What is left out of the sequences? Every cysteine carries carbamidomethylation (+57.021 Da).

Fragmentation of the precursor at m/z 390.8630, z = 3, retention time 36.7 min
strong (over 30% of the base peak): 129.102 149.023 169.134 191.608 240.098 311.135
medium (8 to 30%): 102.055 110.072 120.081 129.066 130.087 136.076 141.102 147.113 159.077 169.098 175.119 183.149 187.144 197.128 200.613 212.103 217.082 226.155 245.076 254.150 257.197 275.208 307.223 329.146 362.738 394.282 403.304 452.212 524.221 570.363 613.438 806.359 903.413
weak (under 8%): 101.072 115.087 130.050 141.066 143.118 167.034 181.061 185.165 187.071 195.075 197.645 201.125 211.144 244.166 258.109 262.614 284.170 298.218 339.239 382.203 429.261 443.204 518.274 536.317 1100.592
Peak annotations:
mz,ion
147.113,y1 +K
284.170,y2 +H
518.274,y4 +YA
806.359,y6 +CQ
903.413,y7 +P
452.212,y7++
197.128,b2 +VP
129.102,y1-H2O
130.087,y1-NH3
169.134,a2
101.072,imm. Q
110.072,imm. H
136.076,imm. Y
Assignment: VPAPCQYAHK
Match confidence: almost certain
Formula: C52H79N15O14S | Matched intensity: 32% | Backbone bonds with an ion: 6 of 9

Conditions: Derived from Dreissena rostriformis bugensis. Sample details: material: digestive gland. The protease here was trypsin. The measurements were made on Q Exactive HF-X.